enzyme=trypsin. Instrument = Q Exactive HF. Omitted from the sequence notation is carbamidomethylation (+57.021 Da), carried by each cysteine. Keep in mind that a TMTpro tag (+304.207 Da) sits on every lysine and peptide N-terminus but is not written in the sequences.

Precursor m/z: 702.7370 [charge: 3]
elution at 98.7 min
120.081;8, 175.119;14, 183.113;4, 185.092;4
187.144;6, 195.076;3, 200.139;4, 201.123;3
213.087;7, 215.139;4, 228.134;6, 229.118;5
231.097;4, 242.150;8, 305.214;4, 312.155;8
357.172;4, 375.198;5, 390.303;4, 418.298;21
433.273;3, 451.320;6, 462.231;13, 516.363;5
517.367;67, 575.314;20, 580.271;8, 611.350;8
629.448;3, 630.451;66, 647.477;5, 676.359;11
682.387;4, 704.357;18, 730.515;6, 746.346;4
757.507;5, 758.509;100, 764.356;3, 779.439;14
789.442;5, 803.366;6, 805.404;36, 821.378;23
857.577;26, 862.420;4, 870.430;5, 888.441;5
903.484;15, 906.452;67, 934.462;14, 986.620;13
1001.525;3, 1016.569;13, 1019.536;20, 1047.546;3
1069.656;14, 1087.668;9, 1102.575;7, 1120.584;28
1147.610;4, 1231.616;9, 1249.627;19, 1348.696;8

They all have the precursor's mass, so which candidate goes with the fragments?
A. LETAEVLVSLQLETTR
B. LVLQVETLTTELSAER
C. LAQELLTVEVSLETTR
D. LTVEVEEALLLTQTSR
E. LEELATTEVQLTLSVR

It is B, LVLQVETLTTELSAER.

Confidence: 99%
Peak annotations: 758.51 is b4; 517.37 is b2; 906.45 is y8; 630.45 is b3; 805.40 is y7; 1120.58 is y10; 857.58 is b5; 418.30 is b1; 575.31 is y5; 1019.54 is y9; 1249.63 is y11; 704.36 is y6; 175.12 is y1; 1069.66 is b7-H2O; 462.23 is y4; 986.62 is b6; 1087.67 is b7; 1231.62 is y11-H2O; 1348.70 is y12; 242.15 is internal LQ; 213.09 is internal ET-H2O; 1102.58 is y10-H2O; 730.52 is a4; 187.14 is internal TL-CO; 228.13 is internal QV; 229.12 is internal VE; 375.20 is y3; 888.44 is y8-H2O; 200.14 is internal QV-CO; 215.14 is internal TL; 183.11 is internal LS-H2O; 231.10 is internal ET; 305.21 is intact tag; 390.30 is a1; 1001.53 is y9-H2O; 201.12 is internal LS